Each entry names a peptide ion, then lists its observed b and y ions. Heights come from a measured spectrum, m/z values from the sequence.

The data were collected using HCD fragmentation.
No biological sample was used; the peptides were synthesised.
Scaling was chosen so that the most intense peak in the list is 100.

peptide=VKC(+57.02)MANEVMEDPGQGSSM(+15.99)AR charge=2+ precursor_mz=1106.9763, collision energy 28
1380.588; 10 "y13"
1307.543; 50 "b11"
1281.520; 22 "y12"
1192.516; 6 "b10"
1150.479; 11 "y11"
1063.473; 10 "b9"
1057.442; 4 "y19^2"
1021.437; 20 "y10"
993.395; 4 "y18^2"
932.433; 18 "b8"
906.410; 100 "y9"
833.364; 6 "b7"
624.277; 12 "y6"
228.171; 2 "b2"

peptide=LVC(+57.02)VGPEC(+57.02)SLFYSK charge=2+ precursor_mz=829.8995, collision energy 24
1545.708; 1 "y13"
1512.686; 1 "b13"
1446.639; 15 "y12"
1425.654; 2 "b12"
1286.609; 27 "y11"
1262.591; 2 "b11"
1187.540; 100 "y10"
1130.519; 44 "y9"
1115.522; 1 "b10"
1033.466; 1 "y8"
1002.438; 1 "b9"
915.406; 1 "b8"
904.423; 5 "y7"
773.357; 3 "y13^2"
755.376; 1 "b7"
744.393; 4 "y6"
723.823; 64 "y12^2"
657.361; 2 "y5"
643.808; 3 "y11^2"
626.333; 1 "b6"
594.274; 8 "y10^2"
565.763; 3 "y9^2"
544.277; 8 "y4"
529.280; 10 "b5"
472.259; 13 "b4"
397.208; 11 "y3"
373.190; 57 "b3"
234.145; 11 "y2"
213.160; 15 "b2"
147.113; 2 "y1"

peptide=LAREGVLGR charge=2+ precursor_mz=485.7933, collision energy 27
796.468; 50 "b8"
739.446; 34 "b7"
630.357; 56 "y6"
626.362; 42 "b6"
501.314; 48 "y5"
470.272; 8 "b4"
429.251; 20 "y8^2"
393.733; 20 "y7^2"
345.224; 21 "y3"
341.230; 25 "b3"
232.140; 22 "y2"
185.128; 25 "b2"
175.119; 100 "y1"

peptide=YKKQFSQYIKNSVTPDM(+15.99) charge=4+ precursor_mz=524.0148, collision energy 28
1186.625; 3 "b9"
858.459; 24 "b14^2"
807.936; 15 "b13^2"
782.420; 4 "b6"
758.401; 6 "b12^2"
657.864; 4 "b10^2"
643.996; 15 "y16^3"
643.335; 17 "b16^3"
604.993; 3 "b15^3"
593.816; 6 "b9^2"
572.642; 17 "b14^3"
538.959; 4 "b13^3"
537.274; 7 "b8^2"
505.937; 3 "b12^3"
479.181; 5 "y4"
455.743; 4 "b7^2"
391.713; 3 "b6^2"
378.133; 32 "y3"
292.166; 5 "b2"
281.080; 11 "y2"
166.053; 100 "y1"

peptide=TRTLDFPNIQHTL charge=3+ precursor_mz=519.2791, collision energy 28
945.479; 13 "b8"
822.447; 16 "y7"
734.383; 86 "b6"
725.394; 18 "y6"
611.351; 10 "y5"
587.315; 100 "b5"
529.785; 1 "b9^2"
498.267; 9 "y4"
485.261; 3 "y8^2"
472.288; 4 "b4"
416.222; 3 "b7^2"
411.727; 38 "y7^2"
370.208; 16 "y3"
367.695; 4 "b6^2"
359.204; 1 "b3"
306.179; 1 "y5^2"
294.161; 4 "b5^2"
258.156; 2 "b2"
233.150; 5 "y2"
132.102; 1 "y1"

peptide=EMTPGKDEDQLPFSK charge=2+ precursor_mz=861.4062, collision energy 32
1461.722; 2 "y13"
1360.674; 30 "y12"
1263.622; 9 "y11"
1244.546; 7 "b11"
1206.600; 4 "y10"
1131.462; 4 "b10"
1078.505; 21 "y9"
1003.404; 4 "b9"
963.478; 10 "y8"
834.436; 8 "y7"
788.353; 1 "b14^2"
731.365; 22 "y13^2"
719.409; 10 "y6"
680.841; 81 "y12^2"
632.314; 8 "y11^2"
603.804; 5 "y10^2"
591.350; 9 "y5"
478.266; 100 "y4"
381.213; 13 "y3"
362.138; 6 "b3"
261.090; 27 "b2"
234.145; 36 "y2"
147.113; 15 "y1"

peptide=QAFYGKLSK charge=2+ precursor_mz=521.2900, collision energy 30
913.514; 19 "y8"
895.467; 11 "b8"
842.477; 100 "y7"
695.409; 80 "y6"
532.345; 98 "y5"
475.324; 8 "y4"
457.261; 10 "y8^2"
448.237; 8 "b8^2"
421.742; 30 "y7^2"
348.208; 23 "y6^2"
347.229; 25 "y3"
347.171; 20 "b3"
234.145; 48 "y2"
200.103; 33 "b2"
147.113; 29 "y1"

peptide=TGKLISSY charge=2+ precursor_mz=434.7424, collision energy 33
767.430; 5 "y7"
710.408; 3 "y6"
687.404; 7 "b7"
600.372; 9 "b6"
513.340; 17 "b5"
400.255; 35 "b4"
356.145; 4 "y3"
344.205; 1 "b7^2"
300.689; 1 "b6^2"
287.171; 14 "b3"
269.113; 37 "y2"
182.081; 100 "y1"
159.076; 5 "b2"

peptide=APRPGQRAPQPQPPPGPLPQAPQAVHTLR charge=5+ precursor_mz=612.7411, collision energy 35
1217.675; 10 "y11"
1120.622; 2 "y10"
992.564; 14 "y9"
922.008; 6 "b18^2"
921.526; 32 "y8"
888.499; 4 "y17^2"
839.973; 13 "y16^2"
824.474; 4 "y7"
818.456; 8 "y23^3"
816.940; 58 "b16^2"
791.447; 12 "y15^2"
742.920; 2 "y14^2"
739.902; 3 "b14^2"
714.410; 1 "y13^2"
696.415; 8 "y6"
691.376; 4 "b13^2"
665.883; 2 "y12^2"
642.850; 100 "b12^2"
635.355; 1 "y18^3"
625.378; 5 "y5"
609.341; 34 "y11^2"
592.669; 4 "y17^3"
578.820; 3 "b11^2"
560.815; 2 "y10^2"
560.318; 7 "y16^3"
544.962; 1 "b16^3"
530.294; 71 "b10^2"
527.967; 1 "y15^3"
526.310; 12 "y4"
496.785; 8 "y9^2"
493.604; 2 "b14^3"
466.265; 2 "b9^2"
461.267; 24 "y8^2"
428.902; 7 "b12^3"
417.738; 6 "b8^2"
412.741; 1 "y7^2"
406.563; 13 "y11^3"
389.251; 4 "y3"
386.216; 1 "b11^3"
353.865; 4 "b10^3"
325.198; 3 "b3"
313.193; 2 "y5^2"
311.179; 2 "b9^3"
288.203; 3 "y2"
278.828; 1 "b8^3"
263.658; 3 "y4^2"
175.119; 8 "y1"
169.097; 5 "b2"

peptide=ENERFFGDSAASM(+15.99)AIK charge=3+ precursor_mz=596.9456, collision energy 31
1153.491; 4 "b10"
1082.454; 8 "b9"
995.422; 25 "b8"
966.456; 15 "y10"
909.435; 7 "y9"
880.395; 10 "b7"
830.393; 7 "y15^2"
823.373; 9 "b6"
794.408; 24 "y8"
773.372; 9 "y14^2"
708.851; 4 "y13^2"
707.376; 36 "y7"
676.305; 13 "b5"
636.339; 100 "y6"
565.301; 56 "y5"
541.731; 5 "b9^2"
529.237; 6 "b4"
498.215; 3 "b8^2"
478.269; 9 "y4"
397.707; 1 "y8^2"
354.191; 1 "y7^2"
331.234; 11 "y3"
318.673; 4 "y6^2"
283.154; 1 "y5^2"
260.197; 9 "y2"
244.093; 3 "b2"
147.113; 17 "y1"

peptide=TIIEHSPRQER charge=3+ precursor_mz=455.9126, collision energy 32
909.465; 1 "y7"
772.406; 1 "y6"
685.374; 1 "y5"
632.841; 6 "y10^2"
576.299; 100 "y9^2"
519.757; 23 "y8^2"
455.236; 20 "y7^2"
432.220; 1 "y3"
386.707; 4 "y6^2"
343.191; 2 "y5^2"
328.223; 1 "b3"
304.162; 1 "y2"
215.139; 8 "b2"
175.119; 5 "y1"

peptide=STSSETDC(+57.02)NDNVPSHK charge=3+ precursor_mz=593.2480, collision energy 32
1415.586; 1 "y12"
1286.543; 5 "y11"
1185.495; 7 "y10"
1097.369; 1 "b10"
1070.468; 7 "y9"
910.438; 8 "y8"
796.395; 7 "y7"
795.328; 16 "y14^2"
751.812; 8 "y13^2"
708.296; 7 "y12^2"
681.368; 10 "y6"
643.775; 15 "y11^2"
593.251; 7 "y10^2"
593.241; 7 "b6"
567.325; 7 "y5"
535.738; 7 "y9^2"
492.194; 1 "b5"
468.257; 100 "y4"
455.723; 1 "y8^2"
398.701; 1 "y7^2"
371.204; 8 "y3"
284.172; 9 "y2"
284.166; 9 "y5^2"
234.632; 3 "y4^2"
189.087; 33 "b2"
147.113; 5 "y1"

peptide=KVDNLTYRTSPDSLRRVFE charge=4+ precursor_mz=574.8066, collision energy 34
863.947; 1 "y14^2"
834.436; 1 "b7"
739.368; 1 "b13^2"
731.892; 1 "y12^2"
723.375; 100 "y18^3"
695.852; 7 "b12^2"
690.352; 86 "y17^3"
653.841; 5 "y11^2"
652.010; 35 "y16^3"
638.338; 1 "b11^2"
635.010; 1 "b16^3"
613.995; 3 "y15^3"
603.317; 3 "y10^2"
589.812; 2 "b10^2"
582.976; 1 "b15^3"
576.301; 4 "y14^3"
570.325; 2 "b5"
559.801; 4 "y9^2"
550.298; 1 "y4"
546.296; 1 "b9^2"
511.275; 1 "y8^2"
495.772; 1 "b8^2"
488.264; 1 "y12^3"
457.241; 1 "b4"
453.761; 76 "y7^2"
410.245; 1 "y6^2"
353.703; 1 "y5^2"
343.198; 3 "b3"
336.190; 1 "b6^2"
295.129; 4 "y2"
228.171; 3 "b2"
148.060; 9 "y1"

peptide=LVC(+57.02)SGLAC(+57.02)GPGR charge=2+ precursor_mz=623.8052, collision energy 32
1034.451; 100 "y10"
874.420; 95 "y9"
787.388; 71 "y8"
730.366; 28 "y7"
617.282; 71 "y6"
546.245; 43 "y5"
517.729; 39 "y10^2"
386.215; 34 "y4"
373.190; 19 "b3"
329.193; 25 "y3"
213.160; 43 "b2"
175.119; 54 "y1"